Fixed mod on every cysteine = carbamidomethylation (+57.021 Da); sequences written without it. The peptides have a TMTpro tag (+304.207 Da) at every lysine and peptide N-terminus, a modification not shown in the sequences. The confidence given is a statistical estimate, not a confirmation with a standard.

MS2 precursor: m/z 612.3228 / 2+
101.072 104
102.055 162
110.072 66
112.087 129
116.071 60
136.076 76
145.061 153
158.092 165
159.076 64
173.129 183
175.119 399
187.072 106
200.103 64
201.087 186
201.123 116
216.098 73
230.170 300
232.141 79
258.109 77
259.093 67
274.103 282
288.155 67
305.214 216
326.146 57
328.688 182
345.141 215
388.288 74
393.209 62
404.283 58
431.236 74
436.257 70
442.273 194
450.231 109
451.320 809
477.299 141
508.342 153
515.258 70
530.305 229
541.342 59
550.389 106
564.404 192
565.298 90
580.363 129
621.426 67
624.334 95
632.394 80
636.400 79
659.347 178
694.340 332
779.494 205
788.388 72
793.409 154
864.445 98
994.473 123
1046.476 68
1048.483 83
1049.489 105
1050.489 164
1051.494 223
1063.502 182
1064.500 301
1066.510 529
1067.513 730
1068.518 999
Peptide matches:
#1 MEEVAQGR, probability 99%
Mods: only the fixed ones
Chemical formula: C44[13C]7H87N13[15N]2O17S
Calculated monoisotopic mass: 1222.6301 Da
Mass error: +0.8 ppm
Matched intensity: 23%
Bonds covered: 7 of 7
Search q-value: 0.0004
Organism: Arabidopsis thaliana
Precursor neutral mass: 1222.631 Da
Assignments: 175.119 y1 | 694.340 b3 | 530.305 y5 | 305.214 whole tag | 659.347 y6 | 158.092 y1-NH3 | 102.055 imm E | 793.409 b4 | 112.087 imm R-NH3 | 101.072 imm Q | 864.445 b5 | 565.298 b2 | 232.141 y2 | 431.236 y4 | 788.388 y7 | 436.257 b1

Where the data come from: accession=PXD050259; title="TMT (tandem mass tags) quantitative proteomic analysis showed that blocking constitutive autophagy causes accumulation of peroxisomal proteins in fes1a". This sample is of Arabidopsis thaliana origin. Sample conditions: material: seedlings; medium: MS solid medium. For digestion, trypsin was used. How were the spectra acquired? On Q Exactive HF, using HCD.